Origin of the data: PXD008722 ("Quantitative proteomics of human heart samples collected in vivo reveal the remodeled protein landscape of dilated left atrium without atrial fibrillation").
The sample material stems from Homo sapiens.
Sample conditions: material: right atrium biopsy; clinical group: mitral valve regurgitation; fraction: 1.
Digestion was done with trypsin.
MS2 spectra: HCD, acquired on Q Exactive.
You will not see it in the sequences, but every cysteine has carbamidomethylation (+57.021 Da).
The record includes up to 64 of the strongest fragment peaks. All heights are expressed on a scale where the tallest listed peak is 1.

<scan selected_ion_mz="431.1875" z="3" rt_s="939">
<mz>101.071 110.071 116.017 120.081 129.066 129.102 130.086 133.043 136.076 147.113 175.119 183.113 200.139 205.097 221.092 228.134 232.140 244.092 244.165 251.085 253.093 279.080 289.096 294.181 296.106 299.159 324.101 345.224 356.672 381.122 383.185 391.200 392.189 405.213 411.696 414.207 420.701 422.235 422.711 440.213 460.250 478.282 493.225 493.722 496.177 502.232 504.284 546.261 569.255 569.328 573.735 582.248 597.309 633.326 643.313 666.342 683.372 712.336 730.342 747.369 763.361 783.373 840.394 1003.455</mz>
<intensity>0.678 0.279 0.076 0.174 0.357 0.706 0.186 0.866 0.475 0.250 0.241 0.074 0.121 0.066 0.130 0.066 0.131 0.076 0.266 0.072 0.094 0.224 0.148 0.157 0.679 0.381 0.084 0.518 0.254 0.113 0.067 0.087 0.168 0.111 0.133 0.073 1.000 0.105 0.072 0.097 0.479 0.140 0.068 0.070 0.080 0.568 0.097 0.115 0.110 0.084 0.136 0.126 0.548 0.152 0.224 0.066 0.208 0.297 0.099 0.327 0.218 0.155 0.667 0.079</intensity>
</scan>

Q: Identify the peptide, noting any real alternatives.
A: GACYGADHDLGR (very strong, 99%)

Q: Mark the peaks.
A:
| m/z | ion |
|---|---|
| 101.071 | a2 |
| 110.071 | imm. H |
| 129.066 | b2 |
| 133.043 | imm. C(cam) |
| 136.076 | imm. Y |
| 175.119 | y1 |
| 221.092 | YG internal |
| 232.140 | y2 |
| 244.092 | GAD internal |
| 253.093 | DH internal |
| 289.096 | b3 |
| 296.106 | CY-CO internal |
| 299.159 | y5^2 |
| 324.101 | CY internal |
| 345.224 | y3 |
| 356.672 | y6^2 |
| 381.122 | CYG internal |
| 383.185 | y7-H2O^2 |
| 392.189 | y7^2 |
| 411.696 | y8-H2O^2 |
| 420.701 | y8^2 |
| 460.250 | y4 |
| 493.225 | y9-H2O^2 |
| 493.722 | y9-NH3^2 |
| 502.232 | y9^2 |
| 573.735 | y10-NH3^2 |
| 582.248 | y10^2 |
| 597.309 | y5 |
| 712.336 | y6 |
| 783.373 | y7 |
| 840.394 | y8 |
| 1003.455 | y9 |

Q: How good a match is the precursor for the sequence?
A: The error is -0.4 ppm relative to the theoretical m/z of 431.1877.

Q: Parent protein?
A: All-trans-retinol 13,14-reductase (RETSAT, Q6NUM9), residues 532 to 543.

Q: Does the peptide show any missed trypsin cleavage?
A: None present.